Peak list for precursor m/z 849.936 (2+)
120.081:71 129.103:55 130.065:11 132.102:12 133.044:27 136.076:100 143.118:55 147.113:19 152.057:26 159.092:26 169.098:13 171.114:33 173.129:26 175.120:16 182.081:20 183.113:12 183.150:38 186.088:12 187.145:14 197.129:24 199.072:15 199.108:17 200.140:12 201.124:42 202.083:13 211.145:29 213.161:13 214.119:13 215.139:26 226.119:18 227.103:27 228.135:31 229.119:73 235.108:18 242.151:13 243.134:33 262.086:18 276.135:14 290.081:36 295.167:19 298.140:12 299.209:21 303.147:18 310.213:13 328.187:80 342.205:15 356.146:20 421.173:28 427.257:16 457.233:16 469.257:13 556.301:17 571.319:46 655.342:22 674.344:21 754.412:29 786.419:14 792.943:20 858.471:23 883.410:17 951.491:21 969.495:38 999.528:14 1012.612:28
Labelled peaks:
| m/z | ion |
|---|---|
| 120.081 | immonium F |
| 132.102 | y(1) |
| 133.044 | immonium C(cam) |
| 159.092 | immonium W |
| 243.134 | y(2)-18 |
| 421.173 | y(3) |
| 469.257 | b(4) |
| 655.342 | b(5) |
| 754.412 | b(6) |
| 951.491 | b(8)-18 |
| 969.495 | b(8) |
Proposed peptides: {"AFIHWVSQPLVC[Carbamidomethyl]EI": 0.75}
Measured neutral mass: 1697.857 Da

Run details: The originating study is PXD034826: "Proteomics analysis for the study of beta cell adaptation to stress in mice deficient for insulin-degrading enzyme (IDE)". Origin (species): Mus musculus. Digestion protease: trypsin. Tandem mass spectra were obtained on timsTOF. Peaks come from MaxQuant's processed lists, in which most multiply charged fragments are given as 1+.